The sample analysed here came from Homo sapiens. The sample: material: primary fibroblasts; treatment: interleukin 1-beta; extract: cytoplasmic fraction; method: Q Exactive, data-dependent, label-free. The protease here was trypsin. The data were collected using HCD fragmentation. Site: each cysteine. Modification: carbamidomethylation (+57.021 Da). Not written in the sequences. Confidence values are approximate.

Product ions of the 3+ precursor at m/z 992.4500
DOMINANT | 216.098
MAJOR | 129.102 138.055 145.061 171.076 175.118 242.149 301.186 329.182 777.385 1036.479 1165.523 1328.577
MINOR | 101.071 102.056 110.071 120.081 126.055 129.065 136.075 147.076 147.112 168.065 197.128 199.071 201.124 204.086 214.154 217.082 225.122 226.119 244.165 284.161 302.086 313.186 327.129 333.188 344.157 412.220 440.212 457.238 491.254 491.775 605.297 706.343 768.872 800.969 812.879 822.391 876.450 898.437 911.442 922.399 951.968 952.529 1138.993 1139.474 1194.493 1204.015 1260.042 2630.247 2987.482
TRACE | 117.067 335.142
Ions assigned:
Q immonium 101.071
E immonium 102.056
a_2+ 117.067
GA internal 129.065
Y immonium 136.075
b_2+ 145.061
y_1+ 175.118
ES-H2O internal 199.071
LQ-CO internal 214.154
b_3+ 216.098
ES internal 217.082
LQ internal 242.149
a_4+ 301.186
ALQ internal 313.186
b_4+ 329.182
y_3+ 333.188
b_5-NH3+ 440.212
b_5+ 457.238
y_5+ 491.254
y_6+ 605.297
y_7+ 706.343
y_8+ 777.385
y_15-NH3++ 812.879
y_9+ 876.450
y_17++ 922.399
y_10+ 1036.479
y_11+ 1165.523
y_22-NH3++ 1194.493
y_12+ 1328.577
Candidate peptides:
1. SGALQIESSEESDQGKYECVATNSAGTR isolated at M+1 - likely, 80%
2. SGALQIESSEESDQ(+0.98)GKYECVATNSAGTR - long shot, 10%
Taxon: Homo sapiens | Observed mass: 2974.328 Da (M+1 peak)